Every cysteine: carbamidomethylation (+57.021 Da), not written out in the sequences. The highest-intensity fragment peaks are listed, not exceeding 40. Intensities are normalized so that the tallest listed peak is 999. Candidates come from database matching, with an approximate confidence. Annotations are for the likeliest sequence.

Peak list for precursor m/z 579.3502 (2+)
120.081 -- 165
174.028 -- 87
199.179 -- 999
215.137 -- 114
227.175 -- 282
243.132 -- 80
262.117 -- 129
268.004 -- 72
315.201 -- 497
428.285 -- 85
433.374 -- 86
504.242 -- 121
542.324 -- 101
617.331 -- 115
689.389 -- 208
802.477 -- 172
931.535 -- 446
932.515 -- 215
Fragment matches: immonium F (120.081), a2 (199.179), IE-28 internal (215.137), b2 (227.175), IE internal (243.132), FN internal (262.117), y3 (315.201), y4 (428.285), EIFN internal (504.242), y5 (542.324), y6 (689.389), y7 (802.477), y8 (931.535)
Candidates, best first:
  LIEIFNIPAK (prob. 99%)
PTMs: none
Chemical formula: C56H92N12O14
Calculated mass: 1156.6856 Da
Error: +0.2 ppm
Share of listed intensity explained: 86%
Backbone bonds with an ion: 6 of 9
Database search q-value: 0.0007
Organism: Caenorhabditis elegans
Precursor neutral mass: 1156.686 Da
Residues whose order the peaks leave open: P8-K10

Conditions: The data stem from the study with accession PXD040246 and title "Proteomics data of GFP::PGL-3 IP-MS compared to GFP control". The sample was prepared from Caenorhabditis elegans. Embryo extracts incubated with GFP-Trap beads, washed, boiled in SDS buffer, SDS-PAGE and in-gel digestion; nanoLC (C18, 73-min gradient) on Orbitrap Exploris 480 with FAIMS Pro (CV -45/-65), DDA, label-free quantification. The sample: material: embryos; treatment: heat stress (26 °C); extract: GFP-Trap immunoprecipitation. Digestion enzyme: trypsin. The instrument was Orbitrap Exploris 480, and the fragmentation method was HCD.